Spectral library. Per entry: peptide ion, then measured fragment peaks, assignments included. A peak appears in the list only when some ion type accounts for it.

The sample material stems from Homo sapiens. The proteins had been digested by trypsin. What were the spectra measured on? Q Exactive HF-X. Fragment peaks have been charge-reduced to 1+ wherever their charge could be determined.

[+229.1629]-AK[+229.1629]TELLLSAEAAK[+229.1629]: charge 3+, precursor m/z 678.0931
102.055 7 imm(E)
230.170 100 tag ion
376.275 46 y1
447.313 19 y2
518.350 21 y3
647.393 13 y4
718.430 10 y5
888.555 59 b4
918.547 9 y7
1001.639 68 b5
1086.729 20 a6
1114.724 63 b6
1227.808 24 b7
1286.839 11 a8
1296.831 13 b8-H2O
1314.840 15 b8
1367.866 8 b9-H2O
1514.920 5 b10
ID confidence: 99%

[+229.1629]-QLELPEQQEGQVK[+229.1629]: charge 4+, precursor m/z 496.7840
101.071 8 imm(Q)
102.055 15 imm(E)
230.170 33 tag ion
330.233 6 a1
355.161 12 internal PEQ
358.228 31 b1
376.275 100 y1
471.314 18 b2
475.345 27 y2
483.219 5 internal PEQQ
572.361 7 a3
600.356 57 b3
643.399 4 y4-NH3
660.430 5 y4
713.441 16 b4
ID confidence: 99%

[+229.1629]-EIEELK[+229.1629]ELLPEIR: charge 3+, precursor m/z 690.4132
102.055 1 imm(E)
158.092 2 y1-NH3
175.119 16 y1
183.149 2 internal LP-CO
199.107 2 internal PE-CO
211.144 1 internal LP
227.102 4 internal PE
230.170 16 tag ion
271.176 3 y2-NH3
288.203 34 y2
331.217 3 a1
340.187 2 internal LPE
359.212 7 b1
444.301 1 a2
472.297 3 b2
497.271 4 y4-NH3
514.298 7 y4
573.345 1 a3
601.337 4 b3
627.381 3 y5
730.382 5 b4
740.466 4 y6
843.470 2 b5
869.510 3 y7
1200.727 5 b6
1226.764 2 y8
1301.771 4 a7
1329.766 22 b7
1339.851 4 y9
1414.855 5 a8
1442.851 21 b8
1468.893 3 y10
1527.939 4 a9
1555.934 24 b9
1597.938 3 y11
1711.018 5 y12
1754.036 3 a11
1782.030 13 b11
2069.225 100 parent
ID confidence: 99%

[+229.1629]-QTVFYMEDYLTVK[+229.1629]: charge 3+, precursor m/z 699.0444
102.055 6 imm(E)
104.053 18 imm(M)
120.081 20 imm(F)
136.076 100 imm(Y)
173.129 4 internal TV-CO
183.113 3 internal TV-H2O
197.128 8 internal LT-H2O
201.123 3 internal TV
215.139 4 internal LT
227.066 4 internal ED-H2O
230.170 34 tag ion
245.077 5 internal ED
251.103 7 internal DY-CO
261.090 5 internal ME
267.117 8 internal YM-CO
279.098 3 internal DY
295.111 4 internal YM
358.229 9 b1
376.117 14 internal MED
376.276 70 y1
459.276 14 b2
475.344 40 y2
530.351 6 a3
539.182 3 internal YMED
540.335 4 b3-H2O
558.346 37 b3
576.392 65 y3
677.420 3 a4
689.476 21 y4
705.414 74 b4
840.481 9 a5
852.540 4 y5
868.478 55 b5
999.518 11 b6
1128.561 5 b7
1243.587 36 b8
ID confidence: 99%

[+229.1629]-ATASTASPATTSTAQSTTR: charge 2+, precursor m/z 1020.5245
158.092 7 y1-NH3
175.119 34 y1
230.170 78 tag ion
273.212 35 a1
276.167 7 y2
301.207 74 b1
374.260 8 a2
402.255 59 b2
445.298 16 a3
464.247 13 y4
473.292 65 b3
532.331 9 a4
560.324 54 b4
633.378 11 a5
643.361 7 b5-H2O
661.372 38 b5
714.399 11 b6-H2O
732.410 64 b6
791.446 9 a7
801.431 18 b7-H2O
819.442 77 b7
851.422 11 y8
987.528 7 b9
1053.515 11 y10
1221.605 100 y12
1567.758 32 y16
ID confidence: 99%